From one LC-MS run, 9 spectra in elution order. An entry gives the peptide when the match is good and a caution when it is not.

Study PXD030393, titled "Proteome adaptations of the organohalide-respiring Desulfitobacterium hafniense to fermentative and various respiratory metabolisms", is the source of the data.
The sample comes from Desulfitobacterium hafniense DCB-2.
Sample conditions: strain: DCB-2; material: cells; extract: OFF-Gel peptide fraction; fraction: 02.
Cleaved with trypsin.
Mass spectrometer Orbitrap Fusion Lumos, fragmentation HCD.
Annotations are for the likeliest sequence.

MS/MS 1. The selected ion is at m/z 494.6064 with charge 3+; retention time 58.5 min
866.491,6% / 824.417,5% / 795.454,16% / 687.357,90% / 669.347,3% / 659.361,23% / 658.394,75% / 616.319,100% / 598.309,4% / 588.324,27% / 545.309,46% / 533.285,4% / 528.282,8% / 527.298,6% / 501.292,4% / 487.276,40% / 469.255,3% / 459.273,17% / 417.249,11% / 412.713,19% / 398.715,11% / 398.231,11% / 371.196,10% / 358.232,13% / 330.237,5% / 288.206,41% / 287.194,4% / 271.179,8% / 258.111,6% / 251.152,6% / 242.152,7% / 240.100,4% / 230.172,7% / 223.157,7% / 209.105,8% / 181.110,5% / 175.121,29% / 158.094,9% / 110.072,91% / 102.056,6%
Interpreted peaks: y1 at 175.121, y2 at 288.206, y3 at 417.249, y4 at 545.309, y5 at 658.394, y6 at 795.454, y6(2+) at 398.231, y7 at 866.491, y10(2+) at 598.309, b1 at 287.194, b2 at 358.232, b3 at 487.276, b4 at 616.319, b5 at 687.357, b6 at 824.417, b6(2+) at 412.713, b7(2+) at 469.255, b8(2+) at 533.285, y1-NH3 at 158.094, y2-NH3 at 271.179, y4-H2O at 527.298, y4-NH3 at 528.282, b5-H2O at 669.347, a2 at 330.237, a4 at 588.324, a5 at 659.361, int(AH-CO) at 181.110, int(AH) at 209.105, int(HL-CO) at 223.157, int(LQ) at 242.152, int(HL) at 251.152, int(QQ(+0.98)) at 258.111, int(LQQ(+0.98)) at 371.196, immonium E at 102.056, immonium H at 110.072, cleaved tag at 230.172
Sequences that fit:
1) (+229.16)-GAEEAHLQQ(+0.98)IR	almost certain
Mods: a TMT 6/10/11-plex tag on the N-terminus and deamidation on Q9

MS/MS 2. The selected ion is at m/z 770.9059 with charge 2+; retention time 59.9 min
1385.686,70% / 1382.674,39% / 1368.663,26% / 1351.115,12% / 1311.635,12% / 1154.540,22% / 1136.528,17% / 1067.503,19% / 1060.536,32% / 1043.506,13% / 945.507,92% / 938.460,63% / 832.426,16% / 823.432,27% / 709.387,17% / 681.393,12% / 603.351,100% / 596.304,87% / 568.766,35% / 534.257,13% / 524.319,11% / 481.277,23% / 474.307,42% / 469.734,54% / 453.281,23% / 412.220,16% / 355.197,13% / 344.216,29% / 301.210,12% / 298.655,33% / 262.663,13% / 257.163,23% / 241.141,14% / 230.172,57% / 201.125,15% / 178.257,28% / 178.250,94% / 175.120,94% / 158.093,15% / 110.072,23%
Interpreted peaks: y1 at 175.120, y4 at 474.307, y5 at 603.351, y7 at 832.426, y8 at 945.507, y9 at 1060.536, b2 at 344.216, b3 at 481.277, b4 at 596.304, b5 at 709.387, b6 at 823.432, b6(2+) at 412.220, b7 at 938.460, b7(2+) at 469.734, b8 at 1067.503, b8(2+) at 534.257, b9 at 1154.540, y1-NH3 at 158.093, y2-NH3 at 257.163, y9-NH3 at 1043.506, b9-H2O at 1136.528, b9-H2O(2+) at 568.766, a3 at 453.281, a5 at 681.393, int(SL) at 201.125, immonium H at 110.072, cleaved tag at 230.172
Sequences that fit:
1) (+229.16)-GGHN(+0.98)LNDESLVR	almost certain
Mods: a TMT 6/10/11-plex tag on the N-terminus and deamidation on N4

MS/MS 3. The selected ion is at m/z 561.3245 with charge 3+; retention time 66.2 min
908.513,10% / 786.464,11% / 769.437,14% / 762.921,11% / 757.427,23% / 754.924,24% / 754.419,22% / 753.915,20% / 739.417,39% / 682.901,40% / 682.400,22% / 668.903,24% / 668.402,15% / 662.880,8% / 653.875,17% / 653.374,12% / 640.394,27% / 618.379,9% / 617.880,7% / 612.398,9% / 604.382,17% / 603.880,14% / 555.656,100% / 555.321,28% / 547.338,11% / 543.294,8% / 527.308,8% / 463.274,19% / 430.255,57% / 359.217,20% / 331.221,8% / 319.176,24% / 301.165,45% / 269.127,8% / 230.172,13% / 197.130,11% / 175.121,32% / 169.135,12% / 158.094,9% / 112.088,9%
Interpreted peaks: none
Sequences that fit: no peptide assigned

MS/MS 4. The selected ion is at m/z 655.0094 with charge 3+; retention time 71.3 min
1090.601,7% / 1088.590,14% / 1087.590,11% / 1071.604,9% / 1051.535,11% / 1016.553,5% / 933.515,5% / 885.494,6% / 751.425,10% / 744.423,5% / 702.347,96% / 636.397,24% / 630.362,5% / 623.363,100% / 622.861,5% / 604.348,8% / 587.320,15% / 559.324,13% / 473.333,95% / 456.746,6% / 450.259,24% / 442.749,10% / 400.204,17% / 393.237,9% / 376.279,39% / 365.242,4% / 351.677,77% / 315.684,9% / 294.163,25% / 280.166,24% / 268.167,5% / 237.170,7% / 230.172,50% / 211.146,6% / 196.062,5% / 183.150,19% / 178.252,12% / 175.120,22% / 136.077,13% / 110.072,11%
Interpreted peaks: y1 at 376.279, y2 at 473.333, y2(2+) at 237.170, y3 at 636.397, y4 at 751.425, y7 at 1051.535, b1 at 393.237, b2 at 450.259, b3 at 587.320, b3(2+) at 294.163, b4 at 702.347, b4(2+) at 351.677, b5(2+) at 400.204, b6(2+) at 456.746, a1 at 365.242, a3 at 559.324, int(PL-CO) at 183.150, int(PL) at 211.146, int(PLG) at 268.167, immonium H at 110.072, immonium Y at 136.077, cleaved tag at 230.172
Sequences that fit:
1) (+229.16)-YGHDPLGNEDYPK(+229.16)	almost certain
Mods: a TMT 6/10/11-plex tag on the N-terminus and a TMT 6/10/11-plex tag on K13
Peptide ends: one end was not made by the enzyme

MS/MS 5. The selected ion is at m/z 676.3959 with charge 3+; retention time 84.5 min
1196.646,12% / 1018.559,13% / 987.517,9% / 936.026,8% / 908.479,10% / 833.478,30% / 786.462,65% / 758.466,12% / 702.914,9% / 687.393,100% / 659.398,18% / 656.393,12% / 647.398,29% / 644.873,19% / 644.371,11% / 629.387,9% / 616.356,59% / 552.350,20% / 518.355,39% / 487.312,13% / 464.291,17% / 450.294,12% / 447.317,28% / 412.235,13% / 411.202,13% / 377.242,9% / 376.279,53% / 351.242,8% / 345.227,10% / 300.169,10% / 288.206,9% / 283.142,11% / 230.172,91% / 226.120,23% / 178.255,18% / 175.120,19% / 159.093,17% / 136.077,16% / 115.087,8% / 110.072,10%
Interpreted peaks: y1 at 175.120, y2 at 288.206, y3 at 345.227, y9 at 987.517, b2(2+) at 351.242, b4(2+) at 464.291, b8(2+) at 656.393, cleaved tag at 230.172
Sequences that fit:
1) (+229.16)-K(+229.16)NPEIAAEIEQ(+0.98)GIR	highly likely
Mods: a TMT 6/10/11-plex tag on the N-terminus, a TMT 6/10/11-plex tag on K1 and deamidation on Q11

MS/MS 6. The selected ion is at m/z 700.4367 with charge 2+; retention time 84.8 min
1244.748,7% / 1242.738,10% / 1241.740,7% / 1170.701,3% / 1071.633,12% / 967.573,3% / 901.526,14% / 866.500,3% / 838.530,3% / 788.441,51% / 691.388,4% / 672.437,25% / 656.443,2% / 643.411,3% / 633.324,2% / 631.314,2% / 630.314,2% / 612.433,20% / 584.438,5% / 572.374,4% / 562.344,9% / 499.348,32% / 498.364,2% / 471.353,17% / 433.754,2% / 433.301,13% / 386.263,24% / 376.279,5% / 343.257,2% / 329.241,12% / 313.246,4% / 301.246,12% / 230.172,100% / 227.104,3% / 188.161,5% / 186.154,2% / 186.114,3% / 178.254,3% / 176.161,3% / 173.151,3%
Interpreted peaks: y1 at 376.279, y2 at 433.301, y3 at 562.344, y4 at 691.388, y5 at 788.441, y6 at 901.526, y8 at 1071.633, b1 at 329.241, b2 at 386.263, b3 at 499.348, b4 at 612.433, b6 at 838.530, b7 at 967.573, a1 at 301.246, a3 at 471.353, a4 at 584.438, int(PE) at 227.104, cleaved tag at 230.172
Sequences that fit:
1) (+229.16)-VGILPEEGK(+229.16)	almost certain
Mods: a TMT 6/10/11-plex tag on the N-terminus and a TMT 6/10/11-plex tag on K9
Peptide ends: one end was not made by the enzyme

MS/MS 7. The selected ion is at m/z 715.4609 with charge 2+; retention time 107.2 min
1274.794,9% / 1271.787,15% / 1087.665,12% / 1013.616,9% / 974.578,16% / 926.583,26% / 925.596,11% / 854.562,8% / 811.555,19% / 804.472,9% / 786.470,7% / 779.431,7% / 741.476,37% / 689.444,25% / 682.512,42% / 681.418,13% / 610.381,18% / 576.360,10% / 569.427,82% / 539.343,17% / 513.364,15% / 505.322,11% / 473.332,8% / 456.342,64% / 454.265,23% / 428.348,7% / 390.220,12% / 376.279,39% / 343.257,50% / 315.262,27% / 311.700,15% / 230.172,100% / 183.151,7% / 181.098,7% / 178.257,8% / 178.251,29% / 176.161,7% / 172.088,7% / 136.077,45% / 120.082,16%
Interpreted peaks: y1 at 376.279, y2 at 505.322, y3 at 576.360, y4 at 689.444, y5 at 804.472, y7 at 974.578, y8 at 1087.665, b1 at 343.257, b2 at 456.342, b3 at 513.364, b5 at 741.476, b6 at 854.562, b7 at 925.596, a1 at 315.262, a2 at 428.348, cleaved tag at 230.172
Sequences that fit:
1) (+229.16)-LLGLDLAEK(+229.16)	almost certain
Mods: a TMT 6/10/11-plex tag on the N-terminus and a TMT 6/10/11-plex tag on K9
Peptide ends: one end was not made by the enzyme

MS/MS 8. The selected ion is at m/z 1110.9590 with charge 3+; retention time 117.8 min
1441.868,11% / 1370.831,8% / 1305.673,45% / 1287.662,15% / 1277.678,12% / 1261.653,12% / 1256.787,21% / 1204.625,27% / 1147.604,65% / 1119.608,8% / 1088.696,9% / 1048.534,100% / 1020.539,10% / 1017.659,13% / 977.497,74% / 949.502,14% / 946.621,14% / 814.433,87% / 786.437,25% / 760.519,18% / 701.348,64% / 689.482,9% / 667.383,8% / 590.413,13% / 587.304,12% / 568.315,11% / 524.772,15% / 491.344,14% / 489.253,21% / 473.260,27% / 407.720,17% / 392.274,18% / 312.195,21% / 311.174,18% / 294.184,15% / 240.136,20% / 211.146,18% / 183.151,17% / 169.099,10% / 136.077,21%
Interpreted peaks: none
Sequences that fit: no peptide assigned

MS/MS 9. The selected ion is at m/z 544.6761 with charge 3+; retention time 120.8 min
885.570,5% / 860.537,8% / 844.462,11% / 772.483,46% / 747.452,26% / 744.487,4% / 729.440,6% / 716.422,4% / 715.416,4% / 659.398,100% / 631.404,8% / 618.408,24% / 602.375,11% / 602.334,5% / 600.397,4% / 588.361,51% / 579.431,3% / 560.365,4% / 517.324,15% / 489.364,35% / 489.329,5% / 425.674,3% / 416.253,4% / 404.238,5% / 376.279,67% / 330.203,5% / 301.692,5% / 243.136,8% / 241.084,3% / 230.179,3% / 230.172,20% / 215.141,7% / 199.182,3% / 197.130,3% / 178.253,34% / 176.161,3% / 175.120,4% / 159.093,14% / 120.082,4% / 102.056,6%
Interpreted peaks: y1 at 376.279, y2 at 489.364, y3 at 618.408, y4 at 747.452, y5 at 860.537, b2 at 404.238, b3 at 517.324, b4 at 588.361, b5 at 659.398, b6 at 772.483, b7 at 885.570, y3-H2O at 600.397, y4-H2O at 729.440, a3 at 489.329, a4 at 560.365, a5 at 631.404, a6 at 744.487, int(LE-CO) at 215.141, int(LE) at 243.136, immonium E at 102.056, cleaved tag at 230.172
Sequences that fit:
1) (+229.16)-SSIAAILEEIK(+229.16)	almost certain
Mods: a TMT 6/10/11-plex tag on the N-terminus and a TMT 6/10/11-plex tag on K11
Peptide ends: one end was not made by the enzyme